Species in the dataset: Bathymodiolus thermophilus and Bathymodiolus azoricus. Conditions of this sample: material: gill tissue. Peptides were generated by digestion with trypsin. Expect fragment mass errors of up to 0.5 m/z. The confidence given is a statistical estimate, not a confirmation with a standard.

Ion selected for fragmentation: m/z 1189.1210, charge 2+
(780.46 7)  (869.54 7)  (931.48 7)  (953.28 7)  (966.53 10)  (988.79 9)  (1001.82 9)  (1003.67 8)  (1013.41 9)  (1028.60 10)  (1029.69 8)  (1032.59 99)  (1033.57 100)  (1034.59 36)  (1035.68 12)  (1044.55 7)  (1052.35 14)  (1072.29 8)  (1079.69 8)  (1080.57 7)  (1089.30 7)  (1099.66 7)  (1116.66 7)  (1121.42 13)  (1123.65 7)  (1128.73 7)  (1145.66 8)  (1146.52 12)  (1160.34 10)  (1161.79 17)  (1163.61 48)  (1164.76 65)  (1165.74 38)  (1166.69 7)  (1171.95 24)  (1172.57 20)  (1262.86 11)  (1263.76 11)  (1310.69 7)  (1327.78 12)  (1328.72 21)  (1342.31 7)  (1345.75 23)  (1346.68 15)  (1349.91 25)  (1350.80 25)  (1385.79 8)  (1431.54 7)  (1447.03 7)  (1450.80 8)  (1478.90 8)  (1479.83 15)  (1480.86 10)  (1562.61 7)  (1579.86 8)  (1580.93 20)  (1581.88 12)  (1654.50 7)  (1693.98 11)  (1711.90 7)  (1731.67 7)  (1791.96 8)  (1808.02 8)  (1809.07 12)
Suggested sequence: SIVDGVNLTESVMPESFNVLVK (90%)
PTMs: none; Calculated monoisotopic mass: 2376.2247 Da; Error: +1.2 ppm; Order taken from the database: S1-I2, V3-L8, P14-K22
Marked peaks: y9 = 1032.59; y10 = 1163.61; y11 = 1262.86; y12 = 1349.91; y13 = 1478.90; y14 = 1579.86; y20++ = 1089.30; b10 = 1028.60; b13 = 1345.75; y10-NH3 = 1146.52; b8-H2O = 780.46; b13-H2O = 1327.78; b13-NH3 = 1328.72; b10 13C = 1029.69; b13 13C = 1346.68; y12 13C = 1350.80